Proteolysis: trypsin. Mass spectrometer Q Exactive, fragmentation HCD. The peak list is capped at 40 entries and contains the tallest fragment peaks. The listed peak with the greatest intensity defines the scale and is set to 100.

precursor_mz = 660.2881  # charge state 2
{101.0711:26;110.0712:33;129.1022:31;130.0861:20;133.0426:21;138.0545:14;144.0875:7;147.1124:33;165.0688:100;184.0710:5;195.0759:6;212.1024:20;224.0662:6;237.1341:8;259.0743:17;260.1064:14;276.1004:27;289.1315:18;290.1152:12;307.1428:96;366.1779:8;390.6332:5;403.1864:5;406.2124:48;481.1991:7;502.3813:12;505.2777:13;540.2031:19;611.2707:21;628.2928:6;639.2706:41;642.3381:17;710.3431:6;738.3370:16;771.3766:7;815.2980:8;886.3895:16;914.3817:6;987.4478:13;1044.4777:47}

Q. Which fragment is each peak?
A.
101.0711 Imm-Q
110.0712 Imm-H
129.1022 y1-H2O
130.0861 y1-NH3
133.0426 Imm-C(cam)
147.1124 y1
212.1024 b2-CH4SO
237.1341 int HV
259.0743 b2-NH3
260.1064 int VC[Carbamidomethyl]
276.1004 b2
289.1315 y2-H2O
290.1152 y2-NH3
307.1428 y2
366.1779 int EHV
406.2124 y3
505.2777 y4
628.2928 precursor-CH4SO++
642.3381 y5
771.3766 y6
815.2980 b7
987.4478 y8
1044.4777 y9

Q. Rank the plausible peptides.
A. M[Oxidation]QGTDEHVVC[Carbamidomethyl]K - 99%

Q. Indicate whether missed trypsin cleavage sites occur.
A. Count: 0.

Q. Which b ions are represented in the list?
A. b2 and b7.

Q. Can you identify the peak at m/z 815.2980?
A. m/z: 815.2980 | Ion: b7 | Description: the first 7 residues (MQGTDEH), charge 1+

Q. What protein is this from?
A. Immunoglobulin heavy constant mu (IGHM, P01871, Homo sapiens), residues 79 to 89.